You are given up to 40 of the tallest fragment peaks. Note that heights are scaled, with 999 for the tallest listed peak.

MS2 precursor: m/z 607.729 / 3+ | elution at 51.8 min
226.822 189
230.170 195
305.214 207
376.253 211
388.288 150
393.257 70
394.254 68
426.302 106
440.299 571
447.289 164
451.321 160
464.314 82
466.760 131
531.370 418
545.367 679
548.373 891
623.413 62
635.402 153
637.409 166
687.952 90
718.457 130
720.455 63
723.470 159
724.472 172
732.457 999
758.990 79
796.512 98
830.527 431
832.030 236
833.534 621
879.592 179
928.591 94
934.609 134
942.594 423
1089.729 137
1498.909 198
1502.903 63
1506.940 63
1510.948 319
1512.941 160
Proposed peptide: (+304.21)-AAK(+304.21)PLPSPK(+304.21) (confidence 99%)
PTMs: a TMTpro tag on the N-terminus, a TMTpro tag on K3 and a TMTpro tag on K9 | Molecular formula: C66[13C]21H148N14[15N]6O20 | Theoretical neutral mass: 1820.1705 Da | Bond coverage: 7 of 8 | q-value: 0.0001 | Residues the ladder does not order: P4-L5
Ions assigned: {"y1": 451.321, "y2": 548.373, "y3": 635.402, "y4": 732.457, "y6": 942.594, "y7(2+)": 687.952, "y8(2+)": 723.470, "b1": 376.253, "b2": 447.289, "b3": 879.592, "b3(2+)": 440.299, "b5": 1089.729, "b5(2+)": 545.367, "b7(2+)": 637.409, "cleaved tag": 305.214}

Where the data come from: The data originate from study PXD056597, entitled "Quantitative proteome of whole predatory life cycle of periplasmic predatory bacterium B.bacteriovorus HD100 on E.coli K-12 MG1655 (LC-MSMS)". Taxonomy: Bdellovibrio bacteriovorus HD100. Conditions of this sample: strain: HD100 and K-12 MG1655; material: cell pellet; genotype: wild type; medium: Ca/HEPES buffer. The digestion used trypsin. For these measurements the instrument was Orbitrap Fusion Lumos.